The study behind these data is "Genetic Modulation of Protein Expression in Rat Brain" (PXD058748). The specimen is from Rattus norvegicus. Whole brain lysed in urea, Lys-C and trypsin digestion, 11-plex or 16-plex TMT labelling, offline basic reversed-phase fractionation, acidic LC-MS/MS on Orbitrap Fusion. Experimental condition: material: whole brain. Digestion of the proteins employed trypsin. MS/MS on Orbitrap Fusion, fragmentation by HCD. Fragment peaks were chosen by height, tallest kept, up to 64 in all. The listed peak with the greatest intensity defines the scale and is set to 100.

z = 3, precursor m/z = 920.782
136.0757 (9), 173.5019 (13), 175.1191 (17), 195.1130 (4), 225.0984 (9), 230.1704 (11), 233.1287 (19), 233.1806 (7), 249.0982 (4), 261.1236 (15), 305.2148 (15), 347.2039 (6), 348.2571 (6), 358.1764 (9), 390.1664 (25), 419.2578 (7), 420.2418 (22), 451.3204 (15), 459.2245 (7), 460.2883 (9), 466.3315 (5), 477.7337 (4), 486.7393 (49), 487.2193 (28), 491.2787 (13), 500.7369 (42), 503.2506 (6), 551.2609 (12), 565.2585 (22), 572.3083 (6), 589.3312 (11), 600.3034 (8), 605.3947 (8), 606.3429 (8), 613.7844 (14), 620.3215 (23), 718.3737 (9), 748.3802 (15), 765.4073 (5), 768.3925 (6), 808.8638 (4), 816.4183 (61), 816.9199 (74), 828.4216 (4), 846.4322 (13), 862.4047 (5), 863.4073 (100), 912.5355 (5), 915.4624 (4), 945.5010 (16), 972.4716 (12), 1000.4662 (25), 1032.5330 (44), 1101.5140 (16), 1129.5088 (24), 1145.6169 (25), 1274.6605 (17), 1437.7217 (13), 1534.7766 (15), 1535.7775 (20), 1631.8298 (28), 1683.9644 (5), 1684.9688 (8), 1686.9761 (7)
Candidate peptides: {"(+304.21)-DAEQDHEPPYEISVQEEITAR": "99%"}
Modified residues: a TMTpro tag on the N-terminus; Molecular formula: C112[13C]7H183N29[15N]2O44; Share of listed intensity explained: 80%; Bond coverage: 19 of 20; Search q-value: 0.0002; Protein match: 4'-phosphopantetheine phosphatase (Pank4, Q923S8); Position in protein: 70-90; Organism: Rattus norvegicus
Annotated peaks:
863.4073	b5
816.9199	y14 2+ isotope
816.4183	y14 2+
1032.5330	y9
500.7369	b6 2+
487.2193	EPPY internal
1631.8298	y14
1000.4662	b6
1145.6169	y10
390.1664	PYE internal
1129.5088	b7
620.3215	b3
565.2585	b7 2+
420.2418	b1
1535.7775	y13 isotope
233.1287	PY-CO internal
175.1191	y1
1274.6605	y11
1101.5140	a7
945.5010	y8
1534.7766	y13
261.1236	PY internal
305.2148	cleaved tag
748.3802	b4
613.7844	b8 2+
846.4322	y7
491.2787	b2
1437.7217	y12
972.4716	a6
589.3312	y5
718.3737	y6
136.0757	immonium Y
460.2883	y4
358.1764	PPY internal
600.3034	PPYEI internal
572.3083	y5-NH3
347.2039	y3
503.2506	PYEI internal
828.4216	y7-H2O
195.1130	PP internal